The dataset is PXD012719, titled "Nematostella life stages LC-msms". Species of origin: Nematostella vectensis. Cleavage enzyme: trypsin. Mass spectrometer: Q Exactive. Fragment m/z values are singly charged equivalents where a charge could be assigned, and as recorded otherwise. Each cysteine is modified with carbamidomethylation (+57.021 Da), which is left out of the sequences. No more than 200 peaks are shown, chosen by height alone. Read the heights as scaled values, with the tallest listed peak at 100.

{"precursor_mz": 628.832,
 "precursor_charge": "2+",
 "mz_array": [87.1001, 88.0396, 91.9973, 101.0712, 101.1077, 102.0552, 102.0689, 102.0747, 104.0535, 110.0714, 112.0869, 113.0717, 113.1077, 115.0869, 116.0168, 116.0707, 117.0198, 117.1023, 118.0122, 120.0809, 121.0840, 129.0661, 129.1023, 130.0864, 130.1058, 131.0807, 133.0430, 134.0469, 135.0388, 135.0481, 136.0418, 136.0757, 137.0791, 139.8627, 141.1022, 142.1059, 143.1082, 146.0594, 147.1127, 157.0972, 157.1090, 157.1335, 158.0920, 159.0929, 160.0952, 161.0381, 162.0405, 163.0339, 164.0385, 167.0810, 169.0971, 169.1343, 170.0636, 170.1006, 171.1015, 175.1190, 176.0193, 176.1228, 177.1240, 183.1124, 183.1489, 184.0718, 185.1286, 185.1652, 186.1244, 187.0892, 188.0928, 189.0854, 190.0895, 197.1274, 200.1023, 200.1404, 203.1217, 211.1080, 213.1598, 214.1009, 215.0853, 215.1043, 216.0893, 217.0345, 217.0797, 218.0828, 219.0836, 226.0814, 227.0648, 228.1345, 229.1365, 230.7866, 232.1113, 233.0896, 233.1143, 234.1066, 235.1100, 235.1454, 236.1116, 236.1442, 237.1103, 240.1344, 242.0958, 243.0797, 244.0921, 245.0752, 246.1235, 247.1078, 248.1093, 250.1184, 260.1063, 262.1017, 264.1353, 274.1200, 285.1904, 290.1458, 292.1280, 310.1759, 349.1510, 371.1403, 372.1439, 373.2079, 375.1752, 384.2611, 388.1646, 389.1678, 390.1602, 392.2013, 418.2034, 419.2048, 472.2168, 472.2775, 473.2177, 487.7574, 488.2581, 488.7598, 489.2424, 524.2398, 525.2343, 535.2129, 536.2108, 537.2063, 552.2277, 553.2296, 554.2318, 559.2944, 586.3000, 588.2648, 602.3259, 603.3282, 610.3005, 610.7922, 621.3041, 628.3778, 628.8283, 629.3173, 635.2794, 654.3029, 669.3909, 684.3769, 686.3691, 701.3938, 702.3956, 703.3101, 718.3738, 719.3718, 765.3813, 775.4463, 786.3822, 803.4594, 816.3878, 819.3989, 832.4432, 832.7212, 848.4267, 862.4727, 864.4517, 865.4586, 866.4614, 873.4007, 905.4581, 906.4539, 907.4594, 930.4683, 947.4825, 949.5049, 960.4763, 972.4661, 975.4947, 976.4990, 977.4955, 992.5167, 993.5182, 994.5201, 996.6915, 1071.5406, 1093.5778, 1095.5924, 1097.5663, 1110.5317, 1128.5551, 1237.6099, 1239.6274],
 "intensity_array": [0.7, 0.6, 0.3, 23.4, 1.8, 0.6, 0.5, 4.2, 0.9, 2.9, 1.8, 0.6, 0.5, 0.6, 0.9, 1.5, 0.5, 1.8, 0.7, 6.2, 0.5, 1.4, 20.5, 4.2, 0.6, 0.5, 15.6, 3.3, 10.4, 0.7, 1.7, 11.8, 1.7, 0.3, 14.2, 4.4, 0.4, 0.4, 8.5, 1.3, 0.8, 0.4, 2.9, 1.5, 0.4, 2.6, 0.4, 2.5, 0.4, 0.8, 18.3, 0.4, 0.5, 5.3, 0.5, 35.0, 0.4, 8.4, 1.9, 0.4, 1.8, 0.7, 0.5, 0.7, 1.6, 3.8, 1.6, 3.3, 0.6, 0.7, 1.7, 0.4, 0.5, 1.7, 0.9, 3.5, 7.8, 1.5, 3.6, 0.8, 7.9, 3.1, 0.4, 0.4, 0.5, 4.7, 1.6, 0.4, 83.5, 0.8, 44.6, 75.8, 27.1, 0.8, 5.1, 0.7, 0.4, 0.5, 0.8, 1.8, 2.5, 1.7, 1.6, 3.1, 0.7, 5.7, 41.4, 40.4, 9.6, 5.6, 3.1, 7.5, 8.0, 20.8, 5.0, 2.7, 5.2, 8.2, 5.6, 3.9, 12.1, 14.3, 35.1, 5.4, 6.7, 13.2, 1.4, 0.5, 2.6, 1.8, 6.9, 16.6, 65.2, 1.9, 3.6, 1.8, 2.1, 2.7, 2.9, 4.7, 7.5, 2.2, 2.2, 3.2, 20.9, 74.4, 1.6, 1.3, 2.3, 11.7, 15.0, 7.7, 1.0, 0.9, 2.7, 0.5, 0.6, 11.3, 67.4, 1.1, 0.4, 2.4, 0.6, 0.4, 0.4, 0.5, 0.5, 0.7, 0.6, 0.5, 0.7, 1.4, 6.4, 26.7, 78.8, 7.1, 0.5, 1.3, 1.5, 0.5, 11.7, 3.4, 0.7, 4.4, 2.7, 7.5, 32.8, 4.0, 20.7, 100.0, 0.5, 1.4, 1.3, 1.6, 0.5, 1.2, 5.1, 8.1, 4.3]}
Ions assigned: y1 +K at 147.1127; y2 +Y at 310.1759; y4 +YD at 588.2648; y7 +GLD at 873.4007; y8 +V at 972.4661; y9 +V at 1071.5406; y10 +G at 1128.5551; b2 +KG at 186.1244; b3 +V at 285.1904; b4 +V at 384.2611; b7 +GLD at 669.3909; b9 +YD at 947.4825; b10 +Y at 1110.5317; y1-H2O at 129.1023; y1-NH3 at 130.0864; b2-NH3 at 169.0971; a1 at 101.1077; prec++ at 628.8283; imm(D) at 88.0396; imm(Y) at 136.0757; y1-H2O isotope at 130.1058; imm(Y) isotope at 137.0791; b2-NH3 isotope at 170.1006
ID: KGVVGLDYDYK
Conf.: 0.90
Close rivals: none
Modifications: none
Monoisotopic mass: 1255.6449 Da
Intensity explained: 10%
Protein: EGF-like domain-containing protein (NEMVEDRAFT_v1g60176, A7RXU8)
Position in protein: 436-446
Organism: Nematostella vectensis
Measured neutral mass: 1255.649 Da
Order not shown by the fragments: G5-D7, Y8-D9